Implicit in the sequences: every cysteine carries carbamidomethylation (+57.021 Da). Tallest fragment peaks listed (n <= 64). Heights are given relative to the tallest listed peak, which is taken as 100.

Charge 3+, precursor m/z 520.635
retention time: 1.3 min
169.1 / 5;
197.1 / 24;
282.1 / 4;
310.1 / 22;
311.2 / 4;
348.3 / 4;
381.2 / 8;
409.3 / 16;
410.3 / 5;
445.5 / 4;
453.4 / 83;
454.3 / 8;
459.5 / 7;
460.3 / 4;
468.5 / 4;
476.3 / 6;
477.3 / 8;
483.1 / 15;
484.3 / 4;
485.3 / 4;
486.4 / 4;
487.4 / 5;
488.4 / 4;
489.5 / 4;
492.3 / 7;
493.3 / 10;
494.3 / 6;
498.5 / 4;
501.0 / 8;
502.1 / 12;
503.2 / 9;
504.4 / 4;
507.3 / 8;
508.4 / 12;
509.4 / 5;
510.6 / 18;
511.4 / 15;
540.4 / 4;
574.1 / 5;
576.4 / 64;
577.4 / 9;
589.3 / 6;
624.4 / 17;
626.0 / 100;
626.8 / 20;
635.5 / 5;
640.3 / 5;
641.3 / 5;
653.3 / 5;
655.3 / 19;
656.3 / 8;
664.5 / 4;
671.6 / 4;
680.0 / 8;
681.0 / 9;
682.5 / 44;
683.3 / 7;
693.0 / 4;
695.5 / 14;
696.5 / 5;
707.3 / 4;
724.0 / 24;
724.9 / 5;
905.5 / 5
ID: (+26.02)-LGIVMDPIAHINIK (0.70)
Marked peaks:
169.1,a2
197.1,b2
282.1,a3
310.1,b3
409.3,b4
410.3,b4 isotope
453.4,y8 2+
487.4,y4
510.6,y9 2+
540.4,b5
576.4,y10 2+
624.4,y5
626.0,y11 2+
655.3,b6
656.3,b6 isotope
682.5,y12 2+
695.5,y6
696.5,y6 isotope
905.5,y8

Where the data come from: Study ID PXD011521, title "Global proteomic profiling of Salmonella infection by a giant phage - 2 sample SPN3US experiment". Digestion: trypsin. For these measurements the instrument was LTQ Orbitrap Velos. Fragment tolerance: 0.5 m/z.